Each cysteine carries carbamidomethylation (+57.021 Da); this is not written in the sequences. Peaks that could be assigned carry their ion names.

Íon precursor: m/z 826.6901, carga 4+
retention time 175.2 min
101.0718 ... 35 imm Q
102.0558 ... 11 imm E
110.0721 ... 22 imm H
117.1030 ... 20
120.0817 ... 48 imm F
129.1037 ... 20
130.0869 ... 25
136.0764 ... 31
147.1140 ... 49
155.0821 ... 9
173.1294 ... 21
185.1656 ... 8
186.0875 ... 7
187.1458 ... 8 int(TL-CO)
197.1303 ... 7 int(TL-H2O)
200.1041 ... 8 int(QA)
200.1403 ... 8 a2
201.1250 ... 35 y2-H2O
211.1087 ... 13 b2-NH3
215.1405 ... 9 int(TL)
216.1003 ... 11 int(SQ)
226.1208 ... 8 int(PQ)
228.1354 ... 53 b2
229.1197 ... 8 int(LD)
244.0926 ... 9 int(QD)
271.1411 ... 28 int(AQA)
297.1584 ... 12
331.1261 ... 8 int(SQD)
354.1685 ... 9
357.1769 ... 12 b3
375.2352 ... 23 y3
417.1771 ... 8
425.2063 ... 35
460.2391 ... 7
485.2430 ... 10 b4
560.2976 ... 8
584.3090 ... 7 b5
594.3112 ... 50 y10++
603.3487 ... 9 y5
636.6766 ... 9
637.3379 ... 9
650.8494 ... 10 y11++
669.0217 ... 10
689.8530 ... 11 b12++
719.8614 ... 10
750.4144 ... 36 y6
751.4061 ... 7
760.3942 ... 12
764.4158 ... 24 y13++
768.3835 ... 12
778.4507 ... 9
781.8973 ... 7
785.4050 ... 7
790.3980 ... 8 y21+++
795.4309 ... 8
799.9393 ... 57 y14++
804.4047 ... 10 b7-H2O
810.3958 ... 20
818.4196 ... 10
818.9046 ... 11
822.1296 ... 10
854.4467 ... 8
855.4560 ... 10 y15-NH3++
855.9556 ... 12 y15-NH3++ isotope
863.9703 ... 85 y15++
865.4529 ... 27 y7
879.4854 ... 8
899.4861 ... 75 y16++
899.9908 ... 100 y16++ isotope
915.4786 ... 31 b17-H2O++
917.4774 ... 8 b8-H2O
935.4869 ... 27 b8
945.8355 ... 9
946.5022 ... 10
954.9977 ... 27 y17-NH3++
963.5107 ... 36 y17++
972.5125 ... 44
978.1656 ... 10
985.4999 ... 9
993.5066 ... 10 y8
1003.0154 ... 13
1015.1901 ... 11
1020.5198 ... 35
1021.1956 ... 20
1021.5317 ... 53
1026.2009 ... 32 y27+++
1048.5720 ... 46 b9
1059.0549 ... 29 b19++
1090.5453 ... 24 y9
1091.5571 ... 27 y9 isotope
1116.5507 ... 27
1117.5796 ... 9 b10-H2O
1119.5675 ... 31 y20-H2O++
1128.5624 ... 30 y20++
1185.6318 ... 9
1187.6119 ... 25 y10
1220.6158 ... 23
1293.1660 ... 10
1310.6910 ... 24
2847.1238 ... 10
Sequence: VQEQVHTLLSQDQAQAARLPPQDFLDRLS
Conf.: almost certain, 99%
Molecular formula: C143H231N43O47 | Precursor mass error: +9.2 ppm | Bonds covered: 19 of 28 | Protein: Cytoskeleton-associated protein 4 (CKAP4, Q07065) | Location: 506-534 | Neutral mass: 3302.731 Da | Stretches of unproven order: V1-Q2, H6-L8, S10-D12, A17-R18, L25-D26, R27-S29

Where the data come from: Derived from Homo sapiens. Experimental condition: method: Q Exactive, LC-MS/MS. Fragmentation technique: HCD.